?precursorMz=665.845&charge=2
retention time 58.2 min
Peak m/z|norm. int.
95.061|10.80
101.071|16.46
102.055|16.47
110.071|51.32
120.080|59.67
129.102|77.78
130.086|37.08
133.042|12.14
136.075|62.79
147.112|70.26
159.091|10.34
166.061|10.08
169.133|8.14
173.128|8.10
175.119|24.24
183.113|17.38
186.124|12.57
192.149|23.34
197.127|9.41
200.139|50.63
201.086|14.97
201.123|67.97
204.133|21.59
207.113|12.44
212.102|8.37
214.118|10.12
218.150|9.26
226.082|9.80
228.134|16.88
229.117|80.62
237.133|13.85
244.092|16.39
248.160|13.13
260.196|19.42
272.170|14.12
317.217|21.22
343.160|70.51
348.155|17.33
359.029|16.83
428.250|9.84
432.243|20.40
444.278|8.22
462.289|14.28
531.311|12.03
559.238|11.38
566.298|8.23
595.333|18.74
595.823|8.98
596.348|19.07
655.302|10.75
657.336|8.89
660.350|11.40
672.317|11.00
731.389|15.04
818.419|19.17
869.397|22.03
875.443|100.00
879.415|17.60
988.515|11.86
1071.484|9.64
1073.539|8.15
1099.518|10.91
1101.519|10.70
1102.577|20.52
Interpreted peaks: -
Sequence: unknown
Observed mass: 1329.675 Da

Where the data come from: Sample from Homo sapiens. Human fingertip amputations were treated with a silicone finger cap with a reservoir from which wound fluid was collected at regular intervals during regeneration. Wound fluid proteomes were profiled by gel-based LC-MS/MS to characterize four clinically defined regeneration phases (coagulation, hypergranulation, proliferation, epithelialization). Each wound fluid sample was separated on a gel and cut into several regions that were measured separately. Proteolysis: trypsin. Acquisition was done on Q Exactive HF.